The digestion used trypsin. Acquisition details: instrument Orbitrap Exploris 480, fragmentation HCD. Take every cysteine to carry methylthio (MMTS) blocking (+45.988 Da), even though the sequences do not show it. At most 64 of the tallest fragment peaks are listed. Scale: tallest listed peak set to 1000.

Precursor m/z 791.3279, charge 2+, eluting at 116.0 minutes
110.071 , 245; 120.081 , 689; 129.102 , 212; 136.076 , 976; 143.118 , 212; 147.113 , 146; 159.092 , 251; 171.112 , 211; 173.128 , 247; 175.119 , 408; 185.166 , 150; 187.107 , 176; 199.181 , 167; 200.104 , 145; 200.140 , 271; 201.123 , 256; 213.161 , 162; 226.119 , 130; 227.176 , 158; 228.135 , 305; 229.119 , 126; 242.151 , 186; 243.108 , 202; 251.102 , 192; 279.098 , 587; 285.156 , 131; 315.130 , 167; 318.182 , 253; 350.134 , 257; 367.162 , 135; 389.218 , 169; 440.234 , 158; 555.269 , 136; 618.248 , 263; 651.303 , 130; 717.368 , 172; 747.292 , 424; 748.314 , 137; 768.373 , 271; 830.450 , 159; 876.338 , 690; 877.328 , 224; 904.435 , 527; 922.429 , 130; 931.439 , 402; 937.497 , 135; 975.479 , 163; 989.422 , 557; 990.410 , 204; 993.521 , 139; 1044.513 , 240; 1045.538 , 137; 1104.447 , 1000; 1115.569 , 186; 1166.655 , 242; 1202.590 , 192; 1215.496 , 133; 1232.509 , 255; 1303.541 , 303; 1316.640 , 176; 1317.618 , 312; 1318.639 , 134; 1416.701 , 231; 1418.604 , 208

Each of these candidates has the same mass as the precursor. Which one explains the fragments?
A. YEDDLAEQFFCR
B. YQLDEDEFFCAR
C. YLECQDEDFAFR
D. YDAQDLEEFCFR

Answer: D
Matched ions (b and y): 2 for A, 1 for B, 1 for C and 10 for D.

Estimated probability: 99%
Fragment matches:
imm(F): 120.081
imm(Y): 136.076
y1: 175.119
internal-AQ: 200.104
internal-DL-CO: 201.123
internal-DL: 229.119
a2: 251.102
b2: 279.098
internal-DAQ: 315.130
b3: 350.134
y4: 618.248
y5: 747.292
y6: 876.338
y7: 989.422
y8: 1104.447
y9: 1232.509
y10: 1303.541